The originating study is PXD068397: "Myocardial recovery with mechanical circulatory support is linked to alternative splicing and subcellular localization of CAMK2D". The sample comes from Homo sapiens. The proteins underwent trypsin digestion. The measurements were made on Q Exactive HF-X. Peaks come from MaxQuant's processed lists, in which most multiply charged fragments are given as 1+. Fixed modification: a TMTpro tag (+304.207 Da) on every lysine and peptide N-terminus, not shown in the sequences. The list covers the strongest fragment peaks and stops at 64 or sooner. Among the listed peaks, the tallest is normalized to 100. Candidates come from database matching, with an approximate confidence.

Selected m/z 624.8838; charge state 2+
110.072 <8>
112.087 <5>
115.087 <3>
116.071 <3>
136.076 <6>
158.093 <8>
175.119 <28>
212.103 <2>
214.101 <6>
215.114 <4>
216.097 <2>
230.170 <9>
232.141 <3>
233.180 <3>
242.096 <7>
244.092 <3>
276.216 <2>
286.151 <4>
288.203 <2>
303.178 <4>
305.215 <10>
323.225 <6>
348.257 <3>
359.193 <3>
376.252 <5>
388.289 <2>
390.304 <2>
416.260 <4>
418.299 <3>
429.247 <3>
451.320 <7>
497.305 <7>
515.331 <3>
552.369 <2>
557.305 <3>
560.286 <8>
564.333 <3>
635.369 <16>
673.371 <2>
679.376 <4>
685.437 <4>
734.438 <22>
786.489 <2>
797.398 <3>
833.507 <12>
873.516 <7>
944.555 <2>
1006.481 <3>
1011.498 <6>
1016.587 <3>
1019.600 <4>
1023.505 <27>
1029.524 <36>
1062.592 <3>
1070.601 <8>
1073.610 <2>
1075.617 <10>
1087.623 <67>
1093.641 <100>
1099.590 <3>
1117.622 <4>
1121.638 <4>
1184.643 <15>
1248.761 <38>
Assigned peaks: 1248.761 (p) | 175.119 (y1) | 734.438 (b5) | 635.369 (b4) | 833.507 (b6) | 305.215 (tag ion) | 158.093 (y1-NH3) | 873.516 (y9) | 376.252 (b1) | 112.087 (imm R-NH3) | 416.260 (y4) | 303.178 (y3) | 215.114 (y2-NH3) | 286.151 (y3-NH3) | 685.437 (y7) | 359.193 (int(STAV)) | 348.257 (a1) | 232.141 (y2) | 564.333 (b3) | 515.331 (y5) | 786.489 (y8)
Sequences that fit: {"ASTAVVIAGR": 0.99}
Modified residues: only the fixed ones
Calculated monoisotopic mass: 1247.7522 Da
Precursor error: +0.7 ppm
Cleavages seen: 9 of 9
Protein match: Antithrombin-III (SERPINC1, P01008)
Residues: 416-425
Peptide ends: one end was not made by the enzyme